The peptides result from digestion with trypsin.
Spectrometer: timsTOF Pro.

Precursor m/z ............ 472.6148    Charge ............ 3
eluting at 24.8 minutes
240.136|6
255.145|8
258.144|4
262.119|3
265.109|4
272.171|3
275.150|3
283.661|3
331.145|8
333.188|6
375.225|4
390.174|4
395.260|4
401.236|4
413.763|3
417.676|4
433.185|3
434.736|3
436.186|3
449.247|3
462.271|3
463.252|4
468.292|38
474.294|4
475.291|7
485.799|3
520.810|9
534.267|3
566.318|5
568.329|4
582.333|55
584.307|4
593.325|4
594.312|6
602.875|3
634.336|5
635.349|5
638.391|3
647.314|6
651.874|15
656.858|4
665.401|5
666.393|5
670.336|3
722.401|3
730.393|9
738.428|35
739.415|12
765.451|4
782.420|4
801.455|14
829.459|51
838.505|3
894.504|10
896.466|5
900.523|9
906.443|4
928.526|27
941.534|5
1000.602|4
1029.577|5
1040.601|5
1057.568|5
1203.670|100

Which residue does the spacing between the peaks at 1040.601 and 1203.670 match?
The spacing comes out at 163.069. That corresponds to tyrosine (Y), residue mass 163.063.

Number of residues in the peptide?
Residue count: 12.

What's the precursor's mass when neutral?
1414.823 Da, calculated as (m/z − 1.00728) × 3.

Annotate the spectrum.
258.144	y2-H2O
375.225	y3
413.763	y7^2
462.271	y8-H2O^2
463.252	b8-NH3^2
474.294	y4
475.291	b4
520.810	y9^2
534.267	int YVDR
593.325	y10-H2O^2
651.874	y11^2
941.534	y8
1040.601	y9
1203.670	y10

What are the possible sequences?
IVYVDRPVVVEK
Confidence: 99%
Probably mixed in: GFGVNPVPR (2+, m/z 471.76): b3 262.119, y2 272.171, y4 468.292, y5 582.333, y7 738.428